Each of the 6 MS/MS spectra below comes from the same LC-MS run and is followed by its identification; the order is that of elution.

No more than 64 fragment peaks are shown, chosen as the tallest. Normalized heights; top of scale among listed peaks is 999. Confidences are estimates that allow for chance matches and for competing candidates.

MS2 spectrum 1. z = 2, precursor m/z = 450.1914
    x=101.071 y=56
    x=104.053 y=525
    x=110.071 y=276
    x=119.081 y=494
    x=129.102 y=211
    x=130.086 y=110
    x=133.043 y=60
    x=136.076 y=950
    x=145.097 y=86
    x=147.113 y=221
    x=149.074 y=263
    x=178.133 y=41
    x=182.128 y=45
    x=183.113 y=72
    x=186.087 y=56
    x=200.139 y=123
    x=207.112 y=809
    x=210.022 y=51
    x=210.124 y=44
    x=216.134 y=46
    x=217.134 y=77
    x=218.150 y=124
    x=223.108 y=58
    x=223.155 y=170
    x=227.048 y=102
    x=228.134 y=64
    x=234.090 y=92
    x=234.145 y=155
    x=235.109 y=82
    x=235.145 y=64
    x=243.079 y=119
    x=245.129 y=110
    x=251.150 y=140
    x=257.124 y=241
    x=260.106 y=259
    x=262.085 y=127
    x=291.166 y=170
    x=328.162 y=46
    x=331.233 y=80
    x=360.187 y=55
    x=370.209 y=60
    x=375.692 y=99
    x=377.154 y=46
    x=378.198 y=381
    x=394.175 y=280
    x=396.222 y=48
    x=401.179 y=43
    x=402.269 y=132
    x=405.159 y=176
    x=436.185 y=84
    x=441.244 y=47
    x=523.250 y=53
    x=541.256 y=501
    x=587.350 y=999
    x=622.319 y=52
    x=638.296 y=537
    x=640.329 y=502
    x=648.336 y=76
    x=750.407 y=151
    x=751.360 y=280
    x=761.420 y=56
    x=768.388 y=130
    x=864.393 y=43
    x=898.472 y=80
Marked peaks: {"129.102": "y1-H2O", "130.086": "y1-NH3", "133.043": "immonium C(cam)", "147.113": "y1", "216.134": "y2-H2O", "234.090": "a2", "234.145": "y2", "262.085": "b2", "394.175": "y3", "638.296": "y5"}
Top candidate: TC(+57.02)PFC(+57.02)SK (prob. 0.90)
Theoretical neutral mass: 898.3677 Da

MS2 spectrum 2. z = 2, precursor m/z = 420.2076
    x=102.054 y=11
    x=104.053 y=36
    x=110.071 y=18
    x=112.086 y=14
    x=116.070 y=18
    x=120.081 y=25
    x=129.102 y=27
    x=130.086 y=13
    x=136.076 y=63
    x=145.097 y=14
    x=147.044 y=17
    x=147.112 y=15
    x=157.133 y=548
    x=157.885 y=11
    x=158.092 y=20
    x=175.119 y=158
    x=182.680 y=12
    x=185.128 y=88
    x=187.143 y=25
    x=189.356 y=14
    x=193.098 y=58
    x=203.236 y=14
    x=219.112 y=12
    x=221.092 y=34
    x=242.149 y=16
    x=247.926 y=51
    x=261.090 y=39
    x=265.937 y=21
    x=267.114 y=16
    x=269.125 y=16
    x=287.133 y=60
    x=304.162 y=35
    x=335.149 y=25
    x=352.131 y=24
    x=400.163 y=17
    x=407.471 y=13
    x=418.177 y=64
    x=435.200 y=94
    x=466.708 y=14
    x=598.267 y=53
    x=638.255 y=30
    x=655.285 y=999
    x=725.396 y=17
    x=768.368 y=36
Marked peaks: {"102.054": "immonium E", "104.053": "immonium M", "112.086": "immonium R-NH3", "136.076": "immonium Y", "157.133": "a2", "158.092": "y1-NH3", "175.119": "y1", "185.128": "b2", "193.098": "int GY-CO", "221.092": "int GY", "242.149": "b3", "261.090": "int ME", "287.133": "y2-NH3", "304.162": "y2", "352.131": "int GYM", "418.177": "y3-NH3", "435.200": "y3", "598.267": "y4", "638.255": "y5-NH3", "655.285": "y5", "768.368": "y6"}
Top candidate: ALGYMER (prob. 0.99)
Theoretical neutral mass: 838.4007 Da

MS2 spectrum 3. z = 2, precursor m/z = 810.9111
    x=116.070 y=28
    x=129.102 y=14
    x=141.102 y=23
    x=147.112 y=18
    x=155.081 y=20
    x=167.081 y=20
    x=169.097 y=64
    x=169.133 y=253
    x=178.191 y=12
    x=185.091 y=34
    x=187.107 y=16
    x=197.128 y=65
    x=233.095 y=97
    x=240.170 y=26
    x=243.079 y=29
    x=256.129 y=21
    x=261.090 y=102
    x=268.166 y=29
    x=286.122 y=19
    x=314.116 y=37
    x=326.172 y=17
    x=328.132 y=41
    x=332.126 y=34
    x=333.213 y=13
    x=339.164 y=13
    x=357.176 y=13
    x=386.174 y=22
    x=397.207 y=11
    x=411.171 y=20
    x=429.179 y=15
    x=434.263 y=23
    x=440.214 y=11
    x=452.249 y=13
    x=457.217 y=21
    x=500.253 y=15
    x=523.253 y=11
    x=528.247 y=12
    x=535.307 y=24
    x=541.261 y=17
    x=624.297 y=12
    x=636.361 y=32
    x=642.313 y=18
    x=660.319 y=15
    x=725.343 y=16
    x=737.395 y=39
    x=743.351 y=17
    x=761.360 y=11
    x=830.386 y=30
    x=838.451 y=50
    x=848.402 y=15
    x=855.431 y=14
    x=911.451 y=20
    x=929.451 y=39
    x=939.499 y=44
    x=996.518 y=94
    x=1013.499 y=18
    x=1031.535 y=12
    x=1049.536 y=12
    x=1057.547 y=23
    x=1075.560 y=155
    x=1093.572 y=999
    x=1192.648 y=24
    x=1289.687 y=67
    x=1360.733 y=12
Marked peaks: {"129.102": "y1-H2O", "141.102": "int AP-CO", "147.112": "y1", "155.081": "int PG", "169.097": "int AP", "169.133": "int PV-CO", "187.107": "int SV", "197.128": "int PV", "233.095": "a2", "243.079": "b2-H2O", "256.129": "int PGT", "261.090": "b2", "268.166": "int APV", "314.116": "b3-H2O", "332.126": "b3", "333.213": "y3", "357.176": "int PGTT", "411.171": "b4-H2O", "429.179": "b4", "434.263": "y4", "452.249": "int PVPGT", "500.253": "a5", "528.247": "b5", "535.307": "y5", "636.361": "y6", "737.395": "y7", "838.451": "y8", "939.499": "y9", "996.518": "y10", "1075.560": "y11-H2O", "1093.572": "y11", "1192.648": "y12", "1289.687": "y13", "1360.733": "y14"}
Top candidate: EMAPVPGTTTTTTSVK (prob. 0.99)
Theoretical neutral mass: 1619.8076 Da

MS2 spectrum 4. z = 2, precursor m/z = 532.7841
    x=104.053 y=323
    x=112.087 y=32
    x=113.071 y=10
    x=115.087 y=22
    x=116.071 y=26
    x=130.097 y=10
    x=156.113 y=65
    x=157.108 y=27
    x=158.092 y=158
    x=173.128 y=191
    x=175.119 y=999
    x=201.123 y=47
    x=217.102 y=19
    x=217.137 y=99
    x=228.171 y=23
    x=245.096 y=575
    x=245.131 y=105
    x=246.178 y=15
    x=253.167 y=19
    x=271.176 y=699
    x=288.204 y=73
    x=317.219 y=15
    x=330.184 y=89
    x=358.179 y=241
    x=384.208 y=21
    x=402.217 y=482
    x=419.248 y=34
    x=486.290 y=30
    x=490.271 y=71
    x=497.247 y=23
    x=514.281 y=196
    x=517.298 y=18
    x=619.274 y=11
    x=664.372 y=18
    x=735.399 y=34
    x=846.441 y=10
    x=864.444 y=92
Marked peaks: {"173.128": "a2", "201.123": "b2", "228.171": "y2-H2O", "246.178": "y2", "317.219": "y3", "517.298": "y5", "664.372": "y6", "735.399": "y7", "846.441": "y8-H2O", "864.444": "y8"}
Top candidate: TVEAFAEAVK (prob. 0.90)
Theoretical neutral mass: 1063.5550 Da

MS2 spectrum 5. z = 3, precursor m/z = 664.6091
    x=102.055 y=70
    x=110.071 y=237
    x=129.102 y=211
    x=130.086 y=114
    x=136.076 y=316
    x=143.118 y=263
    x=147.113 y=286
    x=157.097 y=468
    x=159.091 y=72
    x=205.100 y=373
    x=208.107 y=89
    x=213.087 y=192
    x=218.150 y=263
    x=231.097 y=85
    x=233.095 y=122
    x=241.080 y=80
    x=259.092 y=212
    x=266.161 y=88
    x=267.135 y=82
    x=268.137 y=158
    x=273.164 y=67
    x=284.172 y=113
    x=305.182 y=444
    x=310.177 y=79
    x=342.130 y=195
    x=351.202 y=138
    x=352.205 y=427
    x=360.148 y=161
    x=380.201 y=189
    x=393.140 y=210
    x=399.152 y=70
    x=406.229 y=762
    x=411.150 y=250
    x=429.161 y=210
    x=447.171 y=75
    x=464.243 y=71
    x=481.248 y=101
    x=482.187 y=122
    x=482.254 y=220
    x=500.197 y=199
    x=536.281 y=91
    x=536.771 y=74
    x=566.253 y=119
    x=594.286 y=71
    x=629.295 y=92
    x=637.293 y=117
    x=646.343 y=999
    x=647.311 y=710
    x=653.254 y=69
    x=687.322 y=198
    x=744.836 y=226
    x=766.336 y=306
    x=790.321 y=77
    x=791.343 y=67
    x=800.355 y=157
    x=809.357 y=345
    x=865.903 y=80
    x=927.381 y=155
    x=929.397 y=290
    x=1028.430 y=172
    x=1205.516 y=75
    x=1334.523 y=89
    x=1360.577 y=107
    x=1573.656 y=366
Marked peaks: {"110.071": "immonium H", "129.102": "y1-H2O", "130.086": "y1-NH3", "136.076": "immonium Y", "147.113": "y1", "159.091": "immonium W", "205.100": "a2", "233.095": "b2", "310.177": "y2", "790.321": "y6", "927.381": "y7", "1028.430": "y8", "1573.656": "y12"}
Top candidate: TMADPDFWTHSDDYYK (prob. 0.90)
Theoretical neutral mass: 1990.8043 Da

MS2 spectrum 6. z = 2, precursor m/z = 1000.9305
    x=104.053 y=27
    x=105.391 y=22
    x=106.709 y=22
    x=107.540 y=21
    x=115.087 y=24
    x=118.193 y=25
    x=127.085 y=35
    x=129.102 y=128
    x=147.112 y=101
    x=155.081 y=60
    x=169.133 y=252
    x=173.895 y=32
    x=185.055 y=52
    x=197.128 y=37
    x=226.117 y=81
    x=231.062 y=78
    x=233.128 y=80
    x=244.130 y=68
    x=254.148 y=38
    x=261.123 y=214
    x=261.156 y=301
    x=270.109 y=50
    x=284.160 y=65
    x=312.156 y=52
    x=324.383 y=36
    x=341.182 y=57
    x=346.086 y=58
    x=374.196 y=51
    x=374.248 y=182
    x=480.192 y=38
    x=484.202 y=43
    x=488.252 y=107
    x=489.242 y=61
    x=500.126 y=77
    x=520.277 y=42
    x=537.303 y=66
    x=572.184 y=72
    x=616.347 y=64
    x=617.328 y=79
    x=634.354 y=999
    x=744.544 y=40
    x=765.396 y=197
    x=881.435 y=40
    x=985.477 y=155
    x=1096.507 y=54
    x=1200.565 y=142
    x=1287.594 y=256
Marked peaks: {"104.053": "immonium M", "127.085": "int GP-CO", "129.102": "y1-H2O", "147.112": "y1", "155.081": "int GP", "169.133": "int PV-CO", "197.128": "int PV", "231.062": "b2", "233.128": "int PY-CO", "244.130": "y2-NH3", "254.148": "int GPV", "261.123": "int PY", "261.156": "y2", "270.109": "int DGP", "284.160": "int PVS", "341.182": "int GPVS", "346.086": "b3", "480.192": "int QGYM", "488.252": "int PYLN", "500.126": "b5-H2O", "520.277": "y4-NH3", "537.303": "y4", "617.328": "y5-NH3", "634.354": "y5", "765.396": "y6", "985.477": "y8", "1096.507": "y9-NH3", "1200.565": "y10", "1287.594": "y11"}
Top candidate: DDDDGPVSSQGYMPYLNK (prob. 0.99)
Theoretical neutral mass: 1999.8469 Da

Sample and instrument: Recorded for this sample: material: cells. Digestion was done with trypsin. MS instrument: Orbitrap Fusion Lumos.